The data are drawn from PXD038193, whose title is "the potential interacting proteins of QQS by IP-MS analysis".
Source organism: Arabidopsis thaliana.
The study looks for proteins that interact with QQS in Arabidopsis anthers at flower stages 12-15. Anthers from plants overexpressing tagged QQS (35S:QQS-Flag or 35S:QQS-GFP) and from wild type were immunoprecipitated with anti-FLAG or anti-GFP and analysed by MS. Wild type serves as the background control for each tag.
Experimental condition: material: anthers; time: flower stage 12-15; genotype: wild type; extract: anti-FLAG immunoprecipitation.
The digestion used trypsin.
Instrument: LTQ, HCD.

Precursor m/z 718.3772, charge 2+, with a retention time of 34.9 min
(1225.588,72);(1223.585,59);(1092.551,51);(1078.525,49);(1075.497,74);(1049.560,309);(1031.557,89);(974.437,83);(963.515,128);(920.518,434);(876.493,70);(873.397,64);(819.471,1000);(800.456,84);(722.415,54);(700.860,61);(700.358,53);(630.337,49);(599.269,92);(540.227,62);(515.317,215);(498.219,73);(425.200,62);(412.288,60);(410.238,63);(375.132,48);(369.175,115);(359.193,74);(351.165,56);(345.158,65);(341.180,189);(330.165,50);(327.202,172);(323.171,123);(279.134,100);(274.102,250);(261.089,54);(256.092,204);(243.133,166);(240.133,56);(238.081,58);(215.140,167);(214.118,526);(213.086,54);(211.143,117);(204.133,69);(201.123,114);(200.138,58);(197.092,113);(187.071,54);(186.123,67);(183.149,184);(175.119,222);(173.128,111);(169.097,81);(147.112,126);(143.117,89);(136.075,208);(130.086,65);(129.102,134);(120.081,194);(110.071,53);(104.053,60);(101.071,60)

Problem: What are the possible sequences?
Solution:
#1 EGSLETPATYIVR	very strong, 99%

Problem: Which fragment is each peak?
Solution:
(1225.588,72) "?";(1223.585,59) "?";(1092.551,51) "?";(1078.525,49) "?";(1075.497,74) "?";(1049.560,309) "y9";(1031.557,89) "y9-H2O";(974.437,83) "?";(963.515,128) "?";(920.518,434) "y8";(876.493,70) "?";(873.397,64) "?";(819.471,1000) "y7";(800.456,84) "?";(722.415,54) "y6";(700.860,61) "?";(700.358,53) "?";(630.337,49) "?";(599.269,92) "b6-H2O";(540.227,62) "?";(515.317,215) "?";(498.219,73) "b5-H2O";(425.200,62) "?";(412.288,60) "?";(410.238,63) "y7^2";(375.132,48) "?";(369.175,115) "b4-H2O";(359.193,74) "?";(351.165,56) "?";(345.158,65) "?";(341.180,189) "?";(330.165,50) "internal SLE";(327.202,172) "?";(323.171,123) "?";(279.134,100) "?";(274.102,250) "b3";(261.089,54) "?";(256.092,204) "b3-H2O";(243.133,166) "?";(240.133,56) "?";(238.081,58) "?";(215.140,167) "?";(214.118,526) "?";(213.086,54) "?";(211.143,117) "?";(204.133,69) "?";(201.123,114) "?";(200.138,58) "?";(197.092,113) "?";(187.071,54) "b2";(186.123,67) "?";(183.149,184) "?";(175.119,222) "y1";(173.128,111) "?";(169.097,81) "?";(147.112,126) "?";(143.117,89) "?";(136.075,208) "Y immonium";(130.086,65) "?";(129.102,134) "?";(120.081,194) "?";(110.071,53) "?";(104.053,60) "?";(101.071,60) "?"
Likely interfering peptide: VNMEYGLDPTIGK/2 at m/z 718.86, with 147.112 y1 | 204.133 y2 | 214.118 b2 | 345.158 b3 | 515.317 y5 | 963.515 y9 | 1092.551 y10